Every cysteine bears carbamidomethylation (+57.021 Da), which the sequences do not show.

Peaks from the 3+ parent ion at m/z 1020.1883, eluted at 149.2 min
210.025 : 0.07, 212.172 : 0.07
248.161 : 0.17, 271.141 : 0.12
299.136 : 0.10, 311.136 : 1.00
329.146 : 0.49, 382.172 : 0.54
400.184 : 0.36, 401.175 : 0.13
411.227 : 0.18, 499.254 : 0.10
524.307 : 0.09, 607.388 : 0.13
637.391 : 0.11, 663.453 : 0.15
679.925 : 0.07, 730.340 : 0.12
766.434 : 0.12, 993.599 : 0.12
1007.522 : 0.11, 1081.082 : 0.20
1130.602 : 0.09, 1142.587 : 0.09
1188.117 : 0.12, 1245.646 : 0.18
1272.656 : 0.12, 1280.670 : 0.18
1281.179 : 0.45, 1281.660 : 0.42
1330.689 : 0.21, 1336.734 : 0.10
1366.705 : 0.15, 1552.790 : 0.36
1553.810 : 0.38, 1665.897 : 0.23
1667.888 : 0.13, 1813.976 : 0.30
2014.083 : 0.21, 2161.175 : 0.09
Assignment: EAQAVADDVFSLFISEEVDKVELLYTK
Probability: 90%
Modifications: none
Calculated monoisotopic mass: 3057.5434 Da
Precursor error: -0.1 ppm
Matched intensity: 52%
Backbone bonds with an ion: 11 of 26
Observed mass: 3057.543 Da
Order not fixed by the main ion series: E1-Q3, A6-F13, I14-E16, E17-D19, K20-V21, T26-K27
Matched peaks:
210.025 : 0.07 [?], 212.172 : 0.07 [?]
248.161 : 0.17 [y2], 271.141 : 0.12 [internal AQA]
299.136 : 0.10 [?], 311.136 : 1.00 [b3-H2O]
329.146 : 0.49 [b3], 382.172 : 0.54 [b4-H2O]
400.184 : 0.36 [b4], 401.175 : 0.13 [?]
411.227 : 0.18 [y3], 499.254 : 0.10 [b5]
524.307 : 0.09 [y4], 607.388 : 0.13 [?]
637.391 : 0.11 [y5], 663.453 : 0.15 [?]
679.925 : 0.07 [?], 730.340 : 0.12 [?]
766.434 : 0.12 [y6], 993.599 : 0.12 [y8]
1007.522 : 0.11 [?], 1081.082 : 0.20 [?]
1130.602 : 0.09 [?], 1142.587 : 0.09 [?]
1188.117 : 0.12 [?], 1245.646 : 0.18 [?]
1272.656 : 0.12 [?], 1280.670 : 0.18 [y22++]
1281.179 : 0.45 [y22++ isotope], 1281.660 : 0.42 [?]
1330.689 : 0.21 [?], 1336.734 : 0.10 [y11]
1366.705 : 0.15 [?], 1552.790 : 0.36 [?]
1553.810 : 0.38 [?], 1665.897 : 0.23 [y14]
1667.888 : 0.13 [?], 1813.976 : 0.30 [?]
2014.083 : 0.21 [?], 2161.175 : 0.09 [?]

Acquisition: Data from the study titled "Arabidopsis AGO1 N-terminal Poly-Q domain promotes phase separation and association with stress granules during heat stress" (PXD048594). Material from Arabidopsis thaliana was analysed. Recorded for this sample: material: seedlings, GFP immunoprecipitate. The proteins were cleaved with trypsin. Which instrument? Q Exactive Plus.